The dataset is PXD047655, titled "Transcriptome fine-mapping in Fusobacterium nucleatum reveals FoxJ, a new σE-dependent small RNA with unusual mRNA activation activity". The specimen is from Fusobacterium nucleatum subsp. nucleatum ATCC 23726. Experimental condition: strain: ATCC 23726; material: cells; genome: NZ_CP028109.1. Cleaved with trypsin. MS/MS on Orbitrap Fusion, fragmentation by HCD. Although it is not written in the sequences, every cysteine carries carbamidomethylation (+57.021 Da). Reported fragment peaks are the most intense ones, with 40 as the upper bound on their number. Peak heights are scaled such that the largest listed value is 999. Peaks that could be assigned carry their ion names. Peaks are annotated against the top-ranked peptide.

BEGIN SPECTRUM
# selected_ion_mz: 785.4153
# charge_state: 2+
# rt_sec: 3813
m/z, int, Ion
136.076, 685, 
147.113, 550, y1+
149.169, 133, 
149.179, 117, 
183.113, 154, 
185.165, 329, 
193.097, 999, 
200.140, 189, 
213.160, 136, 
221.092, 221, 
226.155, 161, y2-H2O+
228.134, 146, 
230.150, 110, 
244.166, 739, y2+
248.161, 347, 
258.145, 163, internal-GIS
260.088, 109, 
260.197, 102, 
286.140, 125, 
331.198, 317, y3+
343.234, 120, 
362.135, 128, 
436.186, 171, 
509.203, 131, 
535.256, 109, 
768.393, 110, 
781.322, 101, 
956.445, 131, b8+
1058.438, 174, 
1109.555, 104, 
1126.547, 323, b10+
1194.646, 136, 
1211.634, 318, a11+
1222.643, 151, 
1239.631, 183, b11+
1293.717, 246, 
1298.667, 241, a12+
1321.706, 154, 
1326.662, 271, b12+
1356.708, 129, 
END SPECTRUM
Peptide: DEENNRVVLGISPK 90%
Intensity explained: 37% | Bond coverage: 5 of 13 | Protein match: Putative zinc metalloprotease FN1322 (FN1322, P58819) | Location: 190-203 | Order not shown by the fragments: D1-V8, L9-G10